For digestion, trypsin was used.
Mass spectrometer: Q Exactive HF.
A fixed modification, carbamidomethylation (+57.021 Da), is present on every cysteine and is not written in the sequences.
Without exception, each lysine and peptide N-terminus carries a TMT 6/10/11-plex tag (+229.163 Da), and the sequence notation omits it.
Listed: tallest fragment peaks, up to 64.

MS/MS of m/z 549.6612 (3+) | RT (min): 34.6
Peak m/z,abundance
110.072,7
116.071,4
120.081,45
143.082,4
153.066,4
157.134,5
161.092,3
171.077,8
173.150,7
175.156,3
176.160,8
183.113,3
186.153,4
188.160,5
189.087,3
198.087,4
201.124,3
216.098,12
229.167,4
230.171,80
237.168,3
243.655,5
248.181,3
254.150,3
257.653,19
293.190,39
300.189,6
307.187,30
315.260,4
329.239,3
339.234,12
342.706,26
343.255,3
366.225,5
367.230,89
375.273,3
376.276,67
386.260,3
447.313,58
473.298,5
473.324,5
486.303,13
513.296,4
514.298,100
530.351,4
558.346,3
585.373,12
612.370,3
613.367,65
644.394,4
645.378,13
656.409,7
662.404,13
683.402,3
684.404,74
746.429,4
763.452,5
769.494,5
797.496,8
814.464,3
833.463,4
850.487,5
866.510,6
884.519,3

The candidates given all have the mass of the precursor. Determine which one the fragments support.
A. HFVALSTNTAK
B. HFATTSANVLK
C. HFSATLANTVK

Answer: A
Ion types: b and y; matched: 14 for A, 4 for B and 4 for C.

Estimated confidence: 0.99
Fragment ions: {"376.276": "y1", "447.313": "y2", "662.404": "y4", "763.452": "y5", "850.487": "y6", "367.230": "b1", "514.298": "b2", "257.653": "b2++", "613.367": "b3", "307.187": "b3++", "684.404": "b4", "342.706": "b4++", "797.496": "b5", "884.519": "b6", "530.351": "y3-H2O", "644.394": "y4-H2O", "645.378": "y4-NH3", "746.429": "y5-NH3", "833.463": "y6-NH3", "866.510": "b6-H2O", "339.234": "a1", "486.303": "a2", "585.373": "a3", "656.409": "a4", "769.494": "a5", "161.092": "internal ST-CO", "171.077": "internal ST-H2O", "183.113": "internal LS-H2O", "189.087": "internal ST", "198.087": "internal TN-H2O", "201.124": "internal LS", "216.098": "internal TN", "110.072": "Imm-H", "120.081": "Imm-F", "230.171": "intact tag"}